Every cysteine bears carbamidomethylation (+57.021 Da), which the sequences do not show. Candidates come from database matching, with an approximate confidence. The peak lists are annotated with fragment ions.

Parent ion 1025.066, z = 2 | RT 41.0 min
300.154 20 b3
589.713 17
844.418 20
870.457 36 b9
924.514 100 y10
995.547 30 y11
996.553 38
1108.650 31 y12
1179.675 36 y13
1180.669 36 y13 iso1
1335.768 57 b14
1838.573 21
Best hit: DLAETIAGVALAPLGPAGEVGK - 90%
Theoretical neutral mass: 2048.1154 Da
Intensity explained: 78%
Bond coverage: 6 of 21
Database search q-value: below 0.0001
Protein: Uncharacterized protein (MXAN_1705, Q1DBL7)
Precursor neutral mass: 2048.117 Da
Order taken from the database: D1-A3, E4-V9, P13-L14, G15-K22

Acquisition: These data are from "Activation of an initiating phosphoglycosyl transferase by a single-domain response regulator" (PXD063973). Source species: Myxococcus xanthus DK 1622. Conditions of this sample: strain: DK1622 background; material: cells. Enzymatic digestion was performed using trypsin. Instrument used: Orbitrap Exploris 480. Fragmentation used: HCD.